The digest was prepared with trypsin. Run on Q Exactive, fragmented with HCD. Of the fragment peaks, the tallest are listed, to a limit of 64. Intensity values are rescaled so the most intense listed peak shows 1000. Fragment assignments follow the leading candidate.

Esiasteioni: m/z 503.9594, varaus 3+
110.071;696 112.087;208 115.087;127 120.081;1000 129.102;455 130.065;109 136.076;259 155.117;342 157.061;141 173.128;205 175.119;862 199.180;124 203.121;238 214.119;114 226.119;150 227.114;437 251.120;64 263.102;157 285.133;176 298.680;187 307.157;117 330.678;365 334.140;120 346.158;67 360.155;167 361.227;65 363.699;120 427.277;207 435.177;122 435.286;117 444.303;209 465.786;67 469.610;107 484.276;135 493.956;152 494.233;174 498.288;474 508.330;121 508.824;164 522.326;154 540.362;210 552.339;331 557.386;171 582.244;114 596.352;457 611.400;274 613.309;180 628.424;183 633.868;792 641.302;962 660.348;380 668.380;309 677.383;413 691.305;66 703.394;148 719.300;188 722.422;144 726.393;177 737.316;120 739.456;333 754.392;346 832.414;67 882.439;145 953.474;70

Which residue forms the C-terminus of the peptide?
R (arginine).

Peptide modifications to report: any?
No, none.

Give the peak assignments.
- 175.119: y1
- 444.303: y3
- 557.386: y4
- 628.424: y5
- 435.286: y7²⁺
- 508.824: y8²⁺
- 552.339: y9²⁺
- 633.868: y10²⁺
- 494.233: b4
- 641.302: b5
- 754.392: b6
- 882.439: b7
- 953.474: b8
- 668.380: b11²⁺
- 427.277: y3-NH3
- 540.362: y4-NH3
- 611.400: y5-NH3
- 739.456: y6-NH3
- 227.114: b2-NH3
- 613.309: a5
- 726.393: a6
- 498.288: p-NH3³⁺
- 112.087: immonium R-NH3
- 120.081: immonium F
- 136.076: immonium Y

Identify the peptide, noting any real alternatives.
SRYSFIQALIRR - 0.99

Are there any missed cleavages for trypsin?
2 left uncut: after R2 and R11.

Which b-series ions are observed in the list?
b4, b5, b6, b7, b8 and b11.